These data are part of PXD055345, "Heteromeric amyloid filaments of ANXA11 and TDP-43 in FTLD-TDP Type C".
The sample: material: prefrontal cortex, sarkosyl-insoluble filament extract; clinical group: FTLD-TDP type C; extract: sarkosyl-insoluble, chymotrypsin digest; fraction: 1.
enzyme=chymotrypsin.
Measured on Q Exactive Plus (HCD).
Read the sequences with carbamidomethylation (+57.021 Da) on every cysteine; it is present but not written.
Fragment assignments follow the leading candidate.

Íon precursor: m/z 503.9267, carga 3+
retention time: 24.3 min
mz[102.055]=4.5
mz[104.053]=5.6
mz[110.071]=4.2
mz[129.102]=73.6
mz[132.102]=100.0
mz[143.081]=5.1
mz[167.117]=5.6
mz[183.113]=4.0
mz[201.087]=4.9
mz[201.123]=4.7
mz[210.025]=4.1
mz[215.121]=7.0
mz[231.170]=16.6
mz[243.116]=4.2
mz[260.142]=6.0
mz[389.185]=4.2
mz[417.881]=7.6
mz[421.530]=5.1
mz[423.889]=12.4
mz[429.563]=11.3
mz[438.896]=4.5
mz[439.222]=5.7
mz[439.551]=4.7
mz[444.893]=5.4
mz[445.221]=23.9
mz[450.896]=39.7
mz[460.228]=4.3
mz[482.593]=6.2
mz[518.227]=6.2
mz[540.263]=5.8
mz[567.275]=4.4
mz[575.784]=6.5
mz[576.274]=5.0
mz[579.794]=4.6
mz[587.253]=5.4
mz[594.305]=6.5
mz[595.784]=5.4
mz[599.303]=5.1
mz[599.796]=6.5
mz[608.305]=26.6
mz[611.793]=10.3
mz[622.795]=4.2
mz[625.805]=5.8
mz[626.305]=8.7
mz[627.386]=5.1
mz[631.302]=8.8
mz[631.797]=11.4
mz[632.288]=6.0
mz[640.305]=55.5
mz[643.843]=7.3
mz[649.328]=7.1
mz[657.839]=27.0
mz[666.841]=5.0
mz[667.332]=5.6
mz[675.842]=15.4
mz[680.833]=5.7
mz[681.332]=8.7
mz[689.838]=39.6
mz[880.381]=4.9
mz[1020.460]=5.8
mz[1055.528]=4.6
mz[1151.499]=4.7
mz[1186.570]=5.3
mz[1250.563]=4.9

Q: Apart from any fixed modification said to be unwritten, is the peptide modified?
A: Yes, record oxidation on M6.

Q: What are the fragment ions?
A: {"y1": 132.102, "y2": 231.170, "b2": 260.142, "b3": 389.185, "b4": 518.227, "b7": 880.381, "b9^2": 540.263, "b10^2": 575.784, "b11^2": 640.305, "b12^2": 689.838, "b2-NH3": 243.116, "b5-H2O": 587.253, "b10-NH3^2": 567.275, "b11-H2O^2": 631.302, "b11-NH3^2": 631.797, "b12-H2O^2": 680.833, "prec-CH4SO^3": 482.593, "internal AA": 143.081, "internal AE": 201.087, "immonium E": 102.055, "immonium M": 104.053, "b12-H2O^2 iso1": 681.332}

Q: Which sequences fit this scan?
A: KMEESM[Oxidation]KKAAEVL (prob. 0.99)

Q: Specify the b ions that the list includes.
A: b2, b3, b4, b7, b9, b10, b11 and b12.

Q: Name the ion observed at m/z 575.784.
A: Peak m/z 575.784 -> b10^2: the first 10 residues (KMEESMKKAA), charge 2+.

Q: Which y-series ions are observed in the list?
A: y1 and y2.